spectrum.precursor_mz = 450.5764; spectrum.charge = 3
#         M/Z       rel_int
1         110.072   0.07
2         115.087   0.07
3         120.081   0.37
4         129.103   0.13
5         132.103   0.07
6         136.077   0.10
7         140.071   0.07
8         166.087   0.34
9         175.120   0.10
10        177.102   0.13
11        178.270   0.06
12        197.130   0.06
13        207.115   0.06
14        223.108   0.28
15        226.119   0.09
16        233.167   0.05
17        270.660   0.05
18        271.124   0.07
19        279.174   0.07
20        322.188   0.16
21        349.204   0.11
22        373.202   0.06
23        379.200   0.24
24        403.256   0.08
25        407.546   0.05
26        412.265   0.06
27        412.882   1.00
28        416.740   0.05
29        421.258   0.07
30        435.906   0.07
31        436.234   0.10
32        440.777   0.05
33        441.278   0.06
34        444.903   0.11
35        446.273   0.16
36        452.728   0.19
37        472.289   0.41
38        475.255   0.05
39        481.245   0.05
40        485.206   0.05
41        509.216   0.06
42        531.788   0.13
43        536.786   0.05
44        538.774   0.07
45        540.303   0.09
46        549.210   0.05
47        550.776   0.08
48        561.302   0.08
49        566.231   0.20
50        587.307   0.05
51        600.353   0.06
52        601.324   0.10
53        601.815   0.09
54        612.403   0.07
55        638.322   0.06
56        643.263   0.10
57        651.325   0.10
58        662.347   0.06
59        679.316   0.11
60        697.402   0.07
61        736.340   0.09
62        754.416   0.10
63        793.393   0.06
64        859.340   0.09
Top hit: MRIRMTDGRTL [99%]
Modified residues: none | Precursor mass error: +0.5 ppm | Share of listed intensity explained: 19% | Source protein: N-alpha-acetyltransferase 38, NatC auxiliary subunit (NAA38, Q9BRA0) | Position in protein: 53-63 | Organism: Homo sapiens | Stretches of unproven order: M1-R2, R9-T10
Assigned peaks:
mz,ion
132.103,y(1)+
270.660,b(4)-NH3++
271.124,b(2)-NH3+
279.174,b(4)++
444.903,parent-NH3+++
446.273,y(4)+
452.728,b(7)++
475.255,y(8)++
481.245,b(8)++
531.788,y(9)++
540.303,b(4)-NH3+
550.776,b(9)-NH3++
561.302,y(5)+
601.324,y(10)-NH3++
662.347,y(6)+
793.393,y(7)+

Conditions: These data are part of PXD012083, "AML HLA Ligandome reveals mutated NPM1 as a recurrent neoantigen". Taxonomy: Homo sapiens. Sample details: clinical group: acute myeloid leukemia; extract: HLA-bound peptides (immunoprecipitation). No protease step here; the peptides were measured undigested. Dissociation method: HCD.